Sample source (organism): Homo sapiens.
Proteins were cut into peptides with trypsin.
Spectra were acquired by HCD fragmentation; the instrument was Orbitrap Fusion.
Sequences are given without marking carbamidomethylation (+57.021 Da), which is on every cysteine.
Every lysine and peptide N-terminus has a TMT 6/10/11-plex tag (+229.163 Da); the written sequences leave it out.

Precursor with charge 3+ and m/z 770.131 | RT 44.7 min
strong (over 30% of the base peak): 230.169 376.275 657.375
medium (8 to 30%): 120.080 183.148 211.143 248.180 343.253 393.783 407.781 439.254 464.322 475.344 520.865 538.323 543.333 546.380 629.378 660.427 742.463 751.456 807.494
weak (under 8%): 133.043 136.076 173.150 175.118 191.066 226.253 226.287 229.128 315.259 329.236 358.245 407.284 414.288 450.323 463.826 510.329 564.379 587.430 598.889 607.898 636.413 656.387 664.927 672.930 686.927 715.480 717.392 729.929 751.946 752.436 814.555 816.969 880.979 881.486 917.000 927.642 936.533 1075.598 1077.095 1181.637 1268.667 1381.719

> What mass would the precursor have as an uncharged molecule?
The expression (m/z − 1.00728) × 3 evaluates to 2307.371 Da.

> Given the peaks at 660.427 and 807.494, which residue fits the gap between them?
It works out to 147.067, which fits phenylalanine (F) (residue mass 147.068).

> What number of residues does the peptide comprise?
The peptide has 15 residues.

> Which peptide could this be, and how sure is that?
KQVILSSGTEFNAVK [99%]

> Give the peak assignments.
Imm-F at 120.08, tag ion at 230.17, b2++ at 358.25, y1 at 376.28, b3++ at 407.78, b4++ at 464.32, y2 at 475.34, b5++ at 520.87, y3 at 546.38, b6++ at 564.38, b1 at 587.43, b7-H2O++ at 598.89, b7++ at 607.90, b8++ at 636.41, y4 at 660.43, b9++ at 686.93, b2 at 715.48, b10++ at 751.46, y5 at 807.49, b3 at 814.56, b4 at 927.64, y6 at 936.53, y9 at 1181.64, y10 at 1268.67

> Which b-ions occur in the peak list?
b1, b2, b3, b4, b5, b6, b7, b8, b9 and b10.

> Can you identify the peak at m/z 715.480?
The peak at m/z 715.480 comes from b2, that is, the first 2 residues (KQ), charge 1+.

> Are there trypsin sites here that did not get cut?
missed=1; after K1.